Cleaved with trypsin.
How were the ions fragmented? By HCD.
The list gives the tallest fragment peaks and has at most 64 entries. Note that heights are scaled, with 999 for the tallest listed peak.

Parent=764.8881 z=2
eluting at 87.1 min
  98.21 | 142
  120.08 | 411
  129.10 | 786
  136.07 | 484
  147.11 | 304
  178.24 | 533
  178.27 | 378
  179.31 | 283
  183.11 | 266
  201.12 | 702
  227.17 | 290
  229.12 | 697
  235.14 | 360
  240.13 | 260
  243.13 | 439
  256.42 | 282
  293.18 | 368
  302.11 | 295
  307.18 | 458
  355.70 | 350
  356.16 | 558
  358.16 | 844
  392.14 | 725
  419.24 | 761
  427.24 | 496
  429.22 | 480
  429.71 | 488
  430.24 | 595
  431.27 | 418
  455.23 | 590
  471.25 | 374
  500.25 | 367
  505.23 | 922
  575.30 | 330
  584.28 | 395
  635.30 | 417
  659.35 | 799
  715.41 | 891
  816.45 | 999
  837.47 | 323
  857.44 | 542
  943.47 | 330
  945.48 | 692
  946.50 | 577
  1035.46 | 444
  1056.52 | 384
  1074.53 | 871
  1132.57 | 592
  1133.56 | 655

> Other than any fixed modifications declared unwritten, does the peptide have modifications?
Yep: cyclisation to pyroglutamate on the N-terminus.

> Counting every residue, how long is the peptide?
The peptide has 15 residues.

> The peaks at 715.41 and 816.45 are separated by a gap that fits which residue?
The gap is 101.04, which matches threonine (T), residue mass 101.05.

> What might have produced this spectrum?
1) (pyro)-QMIVEETGGVAGQVK - secure, 99%

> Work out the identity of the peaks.
129.10 is y1-18; 147.11 is y1; 356.16 is b3; 358.16 is int VEE; 427.24 is a4; 431.27 is y4; 455.23 is b4; 584.28 is b5; 715.41 is y8; 816.45 is y9; 1056.52 is y11-18; 1074.53 is y11

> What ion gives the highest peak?
What appears at m/z 816.45 is y9, namely the last 9 residues (TGGVAGQVK), charge 1+.